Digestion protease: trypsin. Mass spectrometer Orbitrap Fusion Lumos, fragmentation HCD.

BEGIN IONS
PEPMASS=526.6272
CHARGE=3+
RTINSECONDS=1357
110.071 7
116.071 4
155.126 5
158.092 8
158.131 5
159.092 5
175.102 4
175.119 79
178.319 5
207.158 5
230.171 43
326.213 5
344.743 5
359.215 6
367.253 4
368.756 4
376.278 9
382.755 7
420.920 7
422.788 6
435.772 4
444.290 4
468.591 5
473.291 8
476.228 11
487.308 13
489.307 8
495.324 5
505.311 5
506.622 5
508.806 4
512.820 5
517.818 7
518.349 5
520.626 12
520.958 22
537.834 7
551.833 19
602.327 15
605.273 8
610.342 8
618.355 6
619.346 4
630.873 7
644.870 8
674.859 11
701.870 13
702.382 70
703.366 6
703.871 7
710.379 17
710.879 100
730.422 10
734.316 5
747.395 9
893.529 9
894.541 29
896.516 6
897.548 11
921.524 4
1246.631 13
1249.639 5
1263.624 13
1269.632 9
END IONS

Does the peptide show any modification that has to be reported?
Yes. Modification list: a TMT 6/10/11-plex tag on K2 and a TMT 6/10/11-plex tag on K3.

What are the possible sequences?
EK[TMT6plex]K[TMT6plex]EEWDR (confident)

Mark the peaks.
mz,ion
158.092,y1-NH3
159.092,imm W
175.119,y1
230.171,cleaved tag
422.788,b3 2+
476.228,y3
487.308,b2
520.626,prec-H2O 3+
520.958,prec-NH3 3+
551.833,b5 2+
605.273,y4
644.870,b6 2+
702.382,b7 2+
734.316,y5

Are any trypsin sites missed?
The number of missed sites is 2: after K2 and K3.

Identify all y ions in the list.
y1, y3, y4 and y5.

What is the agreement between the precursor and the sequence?
The mass error is -1.1 ppm, as the calculated m/z is 526.6278.